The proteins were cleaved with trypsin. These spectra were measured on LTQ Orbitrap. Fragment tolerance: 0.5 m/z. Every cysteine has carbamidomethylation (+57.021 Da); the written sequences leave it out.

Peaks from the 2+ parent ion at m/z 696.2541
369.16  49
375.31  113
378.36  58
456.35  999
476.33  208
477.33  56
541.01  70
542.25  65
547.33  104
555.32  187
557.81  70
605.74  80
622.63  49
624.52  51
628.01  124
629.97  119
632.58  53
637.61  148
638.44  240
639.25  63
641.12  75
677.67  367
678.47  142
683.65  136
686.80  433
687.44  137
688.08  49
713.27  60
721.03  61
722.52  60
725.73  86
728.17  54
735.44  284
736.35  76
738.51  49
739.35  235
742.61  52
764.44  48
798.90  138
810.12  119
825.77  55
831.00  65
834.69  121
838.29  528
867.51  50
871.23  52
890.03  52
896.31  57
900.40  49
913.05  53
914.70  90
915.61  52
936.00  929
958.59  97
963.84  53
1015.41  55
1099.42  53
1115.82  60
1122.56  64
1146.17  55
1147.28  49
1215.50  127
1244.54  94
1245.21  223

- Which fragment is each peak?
  y4 456.35, y5 +V 555.32, y8 +DDD 900.40, b7 936.00, b9 +PL 1146.17, b10 +V 1245.21, b7-H3PO4 838.29, prec-H2O²⁺ 686.80

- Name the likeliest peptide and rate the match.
  (ac)-S(ph)DS(ph)DDDVPLVK (prob. 99%)

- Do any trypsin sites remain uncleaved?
  Zero.